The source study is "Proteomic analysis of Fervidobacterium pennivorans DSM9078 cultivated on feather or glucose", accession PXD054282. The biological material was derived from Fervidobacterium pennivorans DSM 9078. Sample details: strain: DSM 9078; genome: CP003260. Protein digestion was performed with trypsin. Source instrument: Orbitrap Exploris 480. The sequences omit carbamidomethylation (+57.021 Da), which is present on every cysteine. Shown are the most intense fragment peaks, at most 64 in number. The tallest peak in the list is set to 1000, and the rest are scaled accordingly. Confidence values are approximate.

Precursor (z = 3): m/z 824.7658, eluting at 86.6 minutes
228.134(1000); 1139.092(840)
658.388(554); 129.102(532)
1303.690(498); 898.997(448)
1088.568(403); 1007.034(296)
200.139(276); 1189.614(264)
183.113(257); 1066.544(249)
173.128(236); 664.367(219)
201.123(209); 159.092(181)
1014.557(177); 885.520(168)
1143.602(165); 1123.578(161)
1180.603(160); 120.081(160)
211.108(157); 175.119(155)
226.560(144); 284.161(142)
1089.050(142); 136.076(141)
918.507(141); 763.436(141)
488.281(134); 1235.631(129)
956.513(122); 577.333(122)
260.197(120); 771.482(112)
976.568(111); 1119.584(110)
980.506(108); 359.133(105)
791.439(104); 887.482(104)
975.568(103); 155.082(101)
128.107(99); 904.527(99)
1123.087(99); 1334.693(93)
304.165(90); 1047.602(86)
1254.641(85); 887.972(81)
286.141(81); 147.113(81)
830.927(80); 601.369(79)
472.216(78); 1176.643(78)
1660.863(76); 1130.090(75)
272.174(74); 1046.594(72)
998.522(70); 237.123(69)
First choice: INIGDWINDKPSEQVVSGPYKL - 0.99
Modifications: none | Error: +2.4 ppm | Intensity explained: 36% | Cleavages seen: 11 of 21 | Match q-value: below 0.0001 | Protein: ABC-type dipeptide transport system, periplasmic component (Ferpe_0409, H9UAK6)
Peak identities:
- b2, 228.134
- y12, 1303.690
- a2, 200.139
- y11-NH3, 1189.614
- y19++, 1066.544
- y6, 664.367
- Imm-W, 159.092
- b2-NH3, 211.108
- Imm-Y, 136.076
- y7, 763.436
- y5, 577.333
- y2, 260.197
- y10, 1119.584
- y17++, 980.506
- int. GDW, 359.133
- y16++, 887.482
- y20++, 1123.087
- int. IGD, 286.141
- y15++, 830.927
- int. IGDW, 472.216
- y15, 1660.863